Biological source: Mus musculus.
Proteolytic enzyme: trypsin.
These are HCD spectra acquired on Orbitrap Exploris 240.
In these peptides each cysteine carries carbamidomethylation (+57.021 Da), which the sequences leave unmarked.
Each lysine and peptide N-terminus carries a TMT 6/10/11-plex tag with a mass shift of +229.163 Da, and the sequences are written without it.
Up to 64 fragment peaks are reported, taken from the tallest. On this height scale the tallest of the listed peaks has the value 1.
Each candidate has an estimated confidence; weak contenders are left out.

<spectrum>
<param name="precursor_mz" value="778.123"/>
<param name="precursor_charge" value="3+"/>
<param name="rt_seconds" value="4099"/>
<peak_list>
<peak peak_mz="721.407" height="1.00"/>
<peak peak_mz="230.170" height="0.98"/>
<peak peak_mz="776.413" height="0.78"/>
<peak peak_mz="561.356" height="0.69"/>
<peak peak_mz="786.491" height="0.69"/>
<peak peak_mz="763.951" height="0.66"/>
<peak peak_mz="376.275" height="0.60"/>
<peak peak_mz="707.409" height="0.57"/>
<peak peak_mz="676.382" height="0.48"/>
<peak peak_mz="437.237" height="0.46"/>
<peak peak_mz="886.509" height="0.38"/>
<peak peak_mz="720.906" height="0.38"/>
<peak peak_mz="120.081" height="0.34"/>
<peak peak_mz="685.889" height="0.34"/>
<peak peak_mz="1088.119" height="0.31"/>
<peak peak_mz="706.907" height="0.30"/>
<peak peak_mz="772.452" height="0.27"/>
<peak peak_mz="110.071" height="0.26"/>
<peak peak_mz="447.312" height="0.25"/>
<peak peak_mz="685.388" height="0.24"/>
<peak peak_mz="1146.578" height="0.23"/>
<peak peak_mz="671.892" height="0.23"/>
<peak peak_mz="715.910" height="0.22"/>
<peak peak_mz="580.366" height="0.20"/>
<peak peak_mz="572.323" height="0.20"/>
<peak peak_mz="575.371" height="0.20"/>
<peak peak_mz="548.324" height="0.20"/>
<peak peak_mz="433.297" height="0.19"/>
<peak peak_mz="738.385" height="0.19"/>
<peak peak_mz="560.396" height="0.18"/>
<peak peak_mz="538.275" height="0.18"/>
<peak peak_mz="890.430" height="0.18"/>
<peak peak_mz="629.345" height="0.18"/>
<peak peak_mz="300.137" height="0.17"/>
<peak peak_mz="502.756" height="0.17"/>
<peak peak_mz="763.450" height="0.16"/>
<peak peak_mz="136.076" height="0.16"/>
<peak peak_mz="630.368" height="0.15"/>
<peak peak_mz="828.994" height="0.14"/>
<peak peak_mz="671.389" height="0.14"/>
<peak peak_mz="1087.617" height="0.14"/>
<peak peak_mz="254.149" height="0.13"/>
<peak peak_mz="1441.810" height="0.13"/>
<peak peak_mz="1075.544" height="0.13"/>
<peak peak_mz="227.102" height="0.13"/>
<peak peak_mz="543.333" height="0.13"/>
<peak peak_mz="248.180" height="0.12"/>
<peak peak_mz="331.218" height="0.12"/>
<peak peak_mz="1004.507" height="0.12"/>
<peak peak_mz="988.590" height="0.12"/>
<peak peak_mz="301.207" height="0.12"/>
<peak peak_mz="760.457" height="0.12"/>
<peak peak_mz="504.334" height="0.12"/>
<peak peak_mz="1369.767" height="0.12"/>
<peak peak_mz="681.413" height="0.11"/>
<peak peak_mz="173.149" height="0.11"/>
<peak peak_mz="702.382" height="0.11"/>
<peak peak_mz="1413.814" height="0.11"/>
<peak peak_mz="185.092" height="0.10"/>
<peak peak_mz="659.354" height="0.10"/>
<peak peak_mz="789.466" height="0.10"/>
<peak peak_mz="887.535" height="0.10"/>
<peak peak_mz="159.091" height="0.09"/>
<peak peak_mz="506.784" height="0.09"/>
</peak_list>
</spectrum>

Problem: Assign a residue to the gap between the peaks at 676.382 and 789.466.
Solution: The residue mass of leucine or isoleucine (L/I) is 113.084, which matches the gap of 113.084.

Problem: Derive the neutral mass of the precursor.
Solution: Taking the proton mass 1.00728 off the m/z and then multiplying by 3 gives 2331.347 Da.

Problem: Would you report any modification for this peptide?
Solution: Yes, it carries deamidation on N11.

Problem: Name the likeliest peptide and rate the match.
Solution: TIEELEKELLN(deam)GQK, 0.99

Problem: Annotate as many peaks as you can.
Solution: {"whole tag": 230.170, "y3": 561.356, "y1": 376.275, "y4": 676.382, "b11++": 886.509, "b8-H2O++": 706.907, "b9++": 772.452, "b8++": 715.910, "b9-H2O++": 763.450, "b10++": 828.994, "b1": 331.218, "y2": 504.334, "b4": 702.382, "y4-NH3": 659.354, "y5": 789.466}

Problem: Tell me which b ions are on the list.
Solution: b1, b4, b8, b9, b10 and b11.